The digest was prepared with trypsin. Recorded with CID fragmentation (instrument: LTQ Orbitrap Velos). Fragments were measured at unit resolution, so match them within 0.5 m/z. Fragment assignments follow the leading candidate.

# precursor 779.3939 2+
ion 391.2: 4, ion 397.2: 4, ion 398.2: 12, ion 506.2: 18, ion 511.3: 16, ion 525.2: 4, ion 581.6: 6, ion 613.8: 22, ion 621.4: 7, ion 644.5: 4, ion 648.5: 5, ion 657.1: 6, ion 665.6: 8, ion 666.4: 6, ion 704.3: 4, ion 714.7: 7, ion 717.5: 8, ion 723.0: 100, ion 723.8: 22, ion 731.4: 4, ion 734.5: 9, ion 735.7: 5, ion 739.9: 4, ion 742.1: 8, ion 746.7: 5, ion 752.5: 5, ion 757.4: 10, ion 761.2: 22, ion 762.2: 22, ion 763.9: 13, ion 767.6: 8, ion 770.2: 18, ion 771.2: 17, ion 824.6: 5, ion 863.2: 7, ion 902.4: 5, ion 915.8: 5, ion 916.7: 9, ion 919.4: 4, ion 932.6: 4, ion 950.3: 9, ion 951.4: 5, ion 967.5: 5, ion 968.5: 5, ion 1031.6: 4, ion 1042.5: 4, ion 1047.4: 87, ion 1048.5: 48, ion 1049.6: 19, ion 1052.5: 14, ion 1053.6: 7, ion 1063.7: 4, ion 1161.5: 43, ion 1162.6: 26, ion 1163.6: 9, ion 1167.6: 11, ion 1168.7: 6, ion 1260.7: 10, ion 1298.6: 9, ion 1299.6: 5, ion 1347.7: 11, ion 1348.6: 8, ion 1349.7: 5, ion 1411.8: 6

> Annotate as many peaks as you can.
- 391.2: y3+ +MIK
- 506.2: y4+ +D
- 621.4: y5+ +D
- 734.5: y6+ +I
- 950.3: y8+ +SE
- 1047.4: y9+ +P
- 1161.5: y10+ +N
- 1260.7: y11+ +V
- 1347.7: y12+ +S
- 723.0: y13++ +P
- 397.2: b4+
- 511.3: b5+ +N
- 824.6: b8+ +PSE
- 1052.5: b10+ +ID
- 1167.6: b11+ +D
- 1298.6: b12+ +M
- 1411.8: b13+ +I
- 717.5: y6-NH3+
- 665.6: y12-H2O++
- 919.4: b9-H2O+
- 770.2: prec-H2O++
- 951.4: y8+ 13C
- 1048.5: y9+ 13C
- 1053.6: b10+ 13C
- 1162.6: y10+ 13C
- 1168.7: b11+ 13C
- 1299.6: b12+ 13C
- 1348.6: y12+ 13C

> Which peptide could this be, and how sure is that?
IPSVNPSEIDDMIK 0.99

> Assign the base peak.
m/z 723.0, ion y13++, the last 13 residues (PSVNPSEIDDMIK), charge 2+.

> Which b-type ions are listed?
b4, b5, b8, b10, b11, b12 and b13.